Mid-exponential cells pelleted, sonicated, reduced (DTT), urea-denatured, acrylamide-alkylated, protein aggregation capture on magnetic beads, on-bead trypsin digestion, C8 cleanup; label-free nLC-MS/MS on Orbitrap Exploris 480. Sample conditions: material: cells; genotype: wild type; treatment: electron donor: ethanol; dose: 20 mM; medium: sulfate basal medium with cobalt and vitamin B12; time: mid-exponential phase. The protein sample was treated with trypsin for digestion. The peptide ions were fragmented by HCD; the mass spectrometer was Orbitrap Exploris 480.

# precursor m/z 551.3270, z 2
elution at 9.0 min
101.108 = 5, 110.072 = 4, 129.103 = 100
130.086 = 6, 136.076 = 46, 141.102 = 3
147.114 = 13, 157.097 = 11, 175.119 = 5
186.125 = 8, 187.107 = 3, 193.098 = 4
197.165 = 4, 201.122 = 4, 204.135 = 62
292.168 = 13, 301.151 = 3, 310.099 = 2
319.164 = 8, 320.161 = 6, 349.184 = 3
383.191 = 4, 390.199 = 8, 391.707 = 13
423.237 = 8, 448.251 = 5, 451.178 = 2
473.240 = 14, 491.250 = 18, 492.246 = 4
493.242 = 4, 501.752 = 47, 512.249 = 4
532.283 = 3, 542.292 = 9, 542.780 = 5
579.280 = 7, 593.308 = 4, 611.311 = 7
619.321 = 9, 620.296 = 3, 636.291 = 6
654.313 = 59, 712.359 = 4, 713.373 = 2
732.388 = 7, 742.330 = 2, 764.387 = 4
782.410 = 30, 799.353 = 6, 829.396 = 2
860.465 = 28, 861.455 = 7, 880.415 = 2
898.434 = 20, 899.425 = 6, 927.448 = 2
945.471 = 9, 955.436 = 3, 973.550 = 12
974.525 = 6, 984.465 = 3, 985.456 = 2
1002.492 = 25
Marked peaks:
y1 +R	175.12
y5	532.28
y6 +S	619.32
y7 +L	732.39
y9 +GA	860.47
y10 +L	973.55
y6-H2O^2	301.15
a1	101.11
Shortlist:
- KLGALSAGQTR (prob. 90%)
Modifications: none
Formula: C46H84N16O15
Theoretical neutral mass: 1100.6302 Da
Error: +8.4 ppm
Cleavages seen: 6 of 10
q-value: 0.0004
Protein match: ABC transporter ATP-binding protein (C3Y92_12455, A0A4P6HLH2)
Residues whose order the peaks leave open: G3-A4, A7-T10
Likely co-fragmented peptide: VGYKYTADGK [z=2] - y1 147.11, b2 157.10, y2 204.14, y3 319.16, b3 320.16, y4 390.20, y5 491.25, y6 654.31, y7 782.41, b8 898.43, y8 945.47, y9 1002.49